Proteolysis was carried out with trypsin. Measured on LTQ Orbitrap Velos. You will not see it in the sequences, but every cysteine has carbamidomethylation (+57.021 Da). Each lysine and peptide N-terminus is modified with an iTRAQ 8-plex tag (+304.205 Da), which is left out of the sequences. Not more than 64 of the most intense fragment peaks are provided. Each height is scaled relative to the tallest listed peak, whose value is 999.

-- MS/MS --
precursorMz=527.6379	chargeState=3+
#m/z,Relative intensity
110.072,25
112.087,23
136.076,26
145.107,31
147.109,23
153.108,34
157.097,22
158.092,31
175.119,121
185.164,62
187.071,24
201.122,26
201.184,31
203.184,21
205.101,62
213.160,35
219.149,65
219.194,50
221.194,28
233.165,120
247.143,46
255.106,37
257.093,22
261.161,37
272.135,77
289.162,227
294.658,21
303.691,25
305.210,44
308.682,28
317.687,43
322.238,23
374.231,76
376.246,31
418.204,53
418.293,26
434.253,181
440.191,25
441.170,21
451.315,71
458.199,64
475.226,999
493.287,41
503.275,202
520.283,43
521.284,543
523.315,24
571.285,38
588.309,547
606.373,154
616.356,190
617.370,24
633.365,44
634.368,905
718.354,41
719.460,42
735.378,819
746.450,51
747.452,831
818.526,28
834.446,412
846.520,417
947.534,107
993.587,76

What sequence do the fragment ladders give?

In neutral form, the 3+ precursor at m/z 527.6379 has a mass of 1579.892 Da.

y series read C-terminus first; origin at water plus a proton (19.018):
y1 175.119: +156.101 = R
y2 289.162: +114.043 = N
y3 418.204: +129.042 = E
y4 475.226: +57.022 = G
y5 588.309: +113.083 = L/I
y6 735.378: +147.069 = F
y7 834.446: +99.068 = V
y8 947.534: +113.088 = L/I
End of the y ladder to MH+: 633.37 = a gap (residues unknown)

Starting from a proton (1.007), the b series reads from the N-terminus:
b1 434.253: +433.246 = E with the terminal +304.21
b2 521.284: +87.031 = S
b3 634.368: +113.084 = L/I
b4 747.452: +113.084 = L/I
b5 846.520: +99.068 = V
b6 993.587: +147.067 = F

Result: ESILVFLGENR, 1579.888 Da (calculated). These steps cannot tell L from I.

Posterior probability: 99%
Peaks accounted for:
y4 475.226
b3 634.368
b4 747.452
y6 735.378
y5 588.309
b2 521.284
b5 846.520
y7 834.446
y2 289.162
b2-H2O 503.275
b3-H2O 616.356
b1 434.253
a3 606.373
y1 175.119
int(FL-CO) 233.165
y8 947.534
y2-NH3 272.135
b6 993.587
int(VF-CO) 219.149
y4-NH3 458.199
int(LV-CO) 185.164
y3 418.204
int(VF) 247.143
intact tag 305.210
a4 719.460
a2 493.287
y6-NH3 718.354
y5-NH3 571.285
int(FL) 261.161
int(LV) 213.160
y1-NH3 158.092
a5 818.526
int(SI) 201.122
int(GE) 187.071
immonium R-NH3 112.087
y5²⁺ 294.658